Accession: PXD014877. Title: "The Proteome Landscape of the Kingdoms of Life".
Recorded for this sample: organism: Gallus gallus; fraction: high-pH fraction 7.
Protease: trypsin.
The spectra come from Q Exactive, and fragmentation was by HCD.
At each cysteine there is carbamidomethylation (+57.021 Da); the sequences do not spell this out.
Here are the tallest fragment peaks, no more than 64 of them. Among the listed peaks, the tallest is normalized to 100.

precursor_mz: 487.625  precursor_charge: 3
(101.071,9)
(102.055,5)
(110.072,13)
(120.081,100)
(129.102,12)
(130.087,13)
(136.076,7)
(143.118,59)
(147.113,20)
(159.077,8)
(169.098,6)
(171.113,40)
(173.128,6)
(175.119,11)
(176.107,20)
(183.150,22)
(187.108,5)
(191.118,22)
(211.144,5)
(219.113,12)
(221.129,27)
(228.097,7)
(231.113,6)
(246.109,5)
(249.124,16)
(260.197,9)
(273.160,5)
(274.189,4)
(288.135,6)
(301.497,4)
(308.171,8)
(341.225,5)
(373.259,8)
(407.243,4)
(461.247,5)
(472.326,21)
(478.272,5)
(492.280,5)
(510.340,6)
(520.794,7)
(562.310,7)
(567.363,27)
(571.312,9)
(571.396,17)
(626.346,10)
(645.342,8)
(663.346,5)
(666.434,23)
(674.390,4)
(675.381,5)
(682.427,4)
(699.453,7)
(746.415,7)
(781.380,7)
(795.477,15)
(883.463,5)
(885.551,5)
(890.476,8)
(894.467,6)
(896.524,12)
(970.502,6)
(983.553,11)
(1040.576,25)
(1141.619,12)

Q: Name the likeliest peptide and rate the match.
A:
  LPEHVSVQVVVVR - 99%

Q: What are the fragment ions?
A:
- 101.071: imm(Q)
- 102.055: imm(E)
- 110.072: imm(H)
- 175.119: y1
- 183.150: a2
- 211.144: b2
- 274.189: y2
- 373.259: y3
- 472.326: y4
- 571.396: y5
- 645.342: b6-H2O
- 663.346: b6
- 674.390: y12(2+)
- 682.427: y6-NH3
- 699.453: y6
- 885.551: y8
- 890.476: b8
Likely co-fragmented peptide: VAFTGSTEVGHLIK (3+), giving y1 147.113, b2 171.113, y2 260.197, y4 510.340, y5 567.363, y6 666.434, y7 795.477, y8 896.524, y9 983.553, y10 1040.576, y11 1141.619